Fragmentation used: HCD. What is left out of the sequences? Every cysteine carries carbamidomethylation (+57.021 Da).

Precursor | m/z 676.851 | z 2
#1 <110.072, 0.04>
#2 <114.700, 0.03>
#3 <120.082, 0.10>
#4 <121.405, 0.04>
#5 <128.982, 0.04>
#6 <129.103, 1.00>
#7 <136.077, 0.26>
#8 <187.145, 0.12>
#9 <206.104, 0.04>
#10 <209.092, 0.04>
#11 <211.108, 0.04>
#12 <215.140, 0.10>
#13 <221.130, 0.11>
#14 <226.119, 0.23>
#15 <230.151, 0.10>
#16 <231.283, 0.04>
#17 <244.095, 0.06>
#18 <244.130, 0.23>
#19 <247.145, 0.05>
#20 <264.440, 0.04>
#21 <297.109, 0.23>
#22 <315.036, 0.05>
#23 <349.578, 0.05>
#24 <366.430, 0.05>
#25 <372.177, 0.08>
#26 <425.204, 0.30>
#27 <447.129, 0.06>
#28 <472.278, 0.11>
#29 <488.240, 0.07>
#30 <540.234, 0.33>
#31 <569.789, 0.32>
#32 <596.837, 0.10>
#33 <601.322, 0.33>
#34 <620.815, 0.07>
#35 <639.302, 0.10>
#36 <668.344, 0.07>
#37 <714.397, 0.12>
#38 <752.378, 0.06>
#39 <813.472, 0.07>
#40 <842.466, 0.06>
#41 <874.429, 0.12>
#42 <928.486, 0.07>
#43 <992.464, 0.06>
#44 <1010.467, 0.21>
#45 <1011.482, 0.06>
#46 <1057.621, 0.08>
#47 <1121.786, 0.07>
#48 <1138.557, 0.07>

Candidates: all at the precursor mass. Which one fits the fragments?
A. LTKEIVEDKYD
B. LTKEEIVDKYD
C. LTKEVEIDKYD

B; LTKEEIVDKYD. Count of matched b and y ions: 10 for A, 14 for B and 10 for C.

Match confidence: very high
Fragment assignments:
| m/z | ion |
|---|---|
| 540.234 | y4 |
| 601.322 | b5 |
| 569.789 | y9++ |
| 425.204 | y3 |
| 136.077 | immonium Y |
| 244.130 | DK internal |
| 297.109 | y2 |
| 1010.467 | y8 |
| 187.145 | a2 |
| 714.397 | b6 |
| 472.278 | b4 |
| 215.140 | b2 |
| 639.302 | y5 |
| 230.151 | TK internal |
| 372.177 | EEI internal |
| 928.486 | b8 |
| 813.472 | b7 |
| 488.240 | TKEE internal |
| 668.344 | parent-NH3++ |
| 1138.557 | y9 |
| 992.464 | y8-H2O |
| 752.378 | y6 |